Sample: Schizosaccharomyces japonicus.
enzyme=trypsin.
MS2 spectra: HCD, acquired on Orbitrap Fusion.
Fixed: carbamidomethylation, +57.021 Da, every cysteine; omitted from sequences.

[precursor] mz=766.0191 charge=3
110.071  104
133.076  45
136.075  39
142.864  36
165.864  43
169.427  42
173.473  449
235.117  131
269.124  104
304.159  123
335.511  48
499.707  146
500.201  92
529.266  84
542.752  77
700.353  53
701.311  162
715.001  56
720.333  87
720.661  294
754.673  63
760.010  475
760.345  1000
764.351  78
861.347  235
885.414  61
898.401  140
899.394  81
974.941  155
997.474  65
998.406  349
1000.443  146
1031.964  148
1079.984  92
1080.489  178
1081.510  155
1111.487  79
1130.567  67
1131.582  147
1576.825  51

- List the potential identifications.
  HPNADSLYVSTIHCGDAEGPR
Assignment confidence: 99%

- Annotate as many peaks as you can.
  imm H = 110.071, imm Y = 136.075, b2 = 235.117, y9²⁺ = 499.707, y5 = 529.266, b10²⁺ = 542.752, y7 = 701.311, precursor-H2O³⁺ = 760.010, precursor-NH3³⁺ = 760.345, y8 = 861.347, b8 = 898.401, b9 = 997.474, y9 = 998.406, y20²⁺ = 1079.984, y20²⁺ 13C = 1080.489, y10 = 1111.487